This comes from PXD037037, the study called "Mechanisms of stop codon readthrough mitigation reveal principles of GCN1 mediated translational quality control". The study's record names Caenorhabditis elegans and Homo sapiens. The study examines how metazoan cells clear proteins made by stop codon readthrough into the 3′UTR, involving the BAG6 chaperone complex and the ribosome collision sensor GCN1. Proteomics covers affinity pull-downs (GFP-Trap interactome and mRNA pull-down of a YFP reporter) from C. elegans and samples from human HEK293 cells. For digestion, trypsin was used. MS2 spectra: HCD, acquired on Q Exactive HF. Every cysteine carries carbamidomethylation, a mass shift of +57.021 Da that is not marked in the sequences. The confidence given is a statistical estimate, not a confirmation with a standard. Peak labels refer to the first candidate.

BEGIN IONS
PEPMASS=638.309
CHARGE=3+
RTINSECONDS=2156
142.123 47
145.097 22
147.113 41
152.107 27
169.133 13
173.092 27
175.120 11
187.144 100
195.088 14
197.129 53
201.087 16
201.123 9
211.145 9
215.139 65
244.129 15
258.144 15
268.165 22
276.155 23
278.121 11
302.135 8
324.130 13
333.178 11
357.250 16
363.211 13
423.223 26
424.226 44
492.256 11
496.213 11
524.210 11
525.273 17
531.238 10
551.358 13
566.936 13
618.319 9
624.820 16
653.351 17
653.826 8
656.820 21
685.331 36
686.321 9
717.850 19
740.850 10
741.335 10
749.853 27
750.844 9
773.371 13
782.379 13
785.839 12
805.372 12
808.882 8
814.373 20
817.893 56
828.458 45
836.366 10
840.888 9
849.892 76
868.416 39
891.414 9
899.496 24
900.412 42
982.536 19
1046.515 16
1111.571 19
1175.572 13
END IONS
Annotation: 145.097 internal-TA-CO | 147.113 y(1) | 173.092 internal-TA | 187.144 a(2) | 195.088 internal-GH | 197.129 b(2)-H2O | 201.087 internal-AE | 211.145 internal-PL | 215.139 b(2) | 258.144 y(2)-H2O | 268.165 b(3)-H2O | 276.155 y(2) | 302.135 internal-TAE | 324.130 internal-EGH | 333.178 y(3) | 618.319 y(5) | 624.820 y(11)-CH4SO++ | 656.820 y(11)++ | 685.331 y(12)++ | 717.850 y(13)-CH4SO++ | 740.850 y(13)-H2O++ | 741.335 y(13)-NH3++ | 749.853 y(13)++ | 782.379 y(14)-CH4SO++ | 805.372 y(14)-H2O++ | 814.373 y(14)++ | 817.893 y(15)-CH4SO++ | 828.458 y(7) | 840.888 y(15)-H2O++ | 849.892 y(15)++ | 868.416 y(16)-CH4SO++ | 891.414 y(16)-H2O++ | 899.496 y(8) | 900.412 y(16)++ | 982.536 y(9)-CH4SO | 1111.571 y(10)-CH4SO | 1175.572 y(10)
Peptide: LTAEEGHEM[Oxidation]APLREGEK - high
Mods: oxidation on M9 | Calculated mass: 1911.8996 Da | Explained intensity: 70% | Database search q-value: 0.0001 | From protein: Uncharacterized transporter slc-17.2 (C38C10.2, Q03567) | Protein's organism: Caenorhabditis elegans | Observed mass: 1911.905 Da | Order not fixed by the main ion series: E8-M9, P11-L12, R13-E14